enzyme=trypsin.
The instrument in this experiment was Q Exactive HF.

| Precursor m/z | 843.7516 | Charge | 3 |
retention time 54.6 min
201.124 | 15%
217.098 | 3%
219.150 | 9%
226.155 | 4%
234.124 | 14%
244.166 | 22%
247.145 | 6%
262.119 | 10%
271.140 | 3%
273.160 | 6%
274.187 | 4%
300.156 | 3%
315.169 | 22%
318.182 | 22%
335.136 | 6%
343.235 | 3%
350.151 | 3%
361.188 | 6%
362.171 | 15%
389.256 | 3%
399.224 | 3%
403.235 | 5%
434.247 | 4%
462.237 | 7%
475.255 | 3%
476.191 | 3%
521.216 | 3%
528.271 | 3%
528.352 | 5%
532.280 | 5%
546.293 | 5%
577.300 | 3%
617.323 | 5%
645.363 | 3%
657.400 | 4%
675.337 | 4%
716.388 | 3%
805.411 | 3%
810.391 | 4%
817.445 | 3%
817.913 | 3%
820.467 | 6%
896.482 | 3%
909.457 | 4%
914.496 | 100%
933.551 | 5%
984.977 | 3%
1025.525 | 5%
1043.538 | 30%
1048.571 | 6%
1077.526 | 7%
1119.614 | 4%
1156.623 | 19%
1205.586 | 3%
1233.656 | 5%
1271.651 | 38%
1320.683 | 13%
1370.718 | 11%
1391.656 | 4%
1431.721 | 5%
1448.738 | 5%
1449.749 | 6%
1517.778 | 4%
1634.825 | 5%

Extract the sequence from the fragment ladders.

With m/z 843.7516 and charge 3+, the precursor has a neutral mass of 2528.233 Da.

y-ion ladder, read starting at the C-terminus, from H2O plus a proton (19.018):
y2 244.166: +225.148 = a gap that could be K + P
y3 343.235: +99.069 = V
y4 528.352: +185.117 = K(+57.02)
y5 657.400: +129.048 = E
y6 820.467: +163.067 = Y
y7 933.551: +113.084 = L/I
y8 1048.571: +115.020 = D
y9 1119.614: +71.043 = A
y10 1233.656: +114.042 = N
y11 1320.683: +87.027 = S
y12 1448.738: +128.055 = Q
y13 1634.825: +186.087 = W
From the final y ion to the full peptide (MH+): 894.42 = a stretch of undetermined residues

Starting from a proton (1.007), the b series reads from the N-terminus:
b2 201.124: +200.117 = a gap that could be L/I + S, or T + V
b3 315.169: +114.045 = N
b4 462.237: +147.068 = F

b 462.237 plus y 1634.825 differs from the neutral mass plus two protons by 433.19 = a stretch of undetermined residues

That gives [200.117]NF[433.19]WQSNADLYEK(+57.02)V[225.148]; these steps do not settle the rest. L stands for leucine or isoleucine, which have the same mass.

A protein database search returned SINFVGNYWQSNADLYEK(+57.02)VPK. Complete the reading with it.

The gap of 200.117 is SI, calculated 200.116.
The gap of 433.19 is VGNY, calculated 433.196.
The gap of 225.148 is PK, calculated 225.148.
Calculated mass 2528.234 Da; observed 2528.233 Da.

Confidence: 90%
Ions assigned: 201.124 [b2], 226.155 [y2-H2O], 244.166 [y2], 271.140 [int(VGN)], 300.156 [int(ADL)], 315.169 [b3], 335.136 [int(GNY)], 343.235 [y3], 361.188 [int(NFV)], 462.237 [b4], 521.216 [int(GNYW)], 528.352 [y4], 577.300 [int(YEK(+57.02)V)], 617.323 [y10++], 657.400 [y5], 817.913 [y13++], 820.467 [y6], 933.551 [y7], 984.977 [y16++], 1048.571 [y8], 1119.614 [y9], 1233.656 [y10], 1320.683 [y11], 1431.721 [y12-NH3], 1448.738 [y12], 1449.749 [y12 isotope], 1634.825 [y13]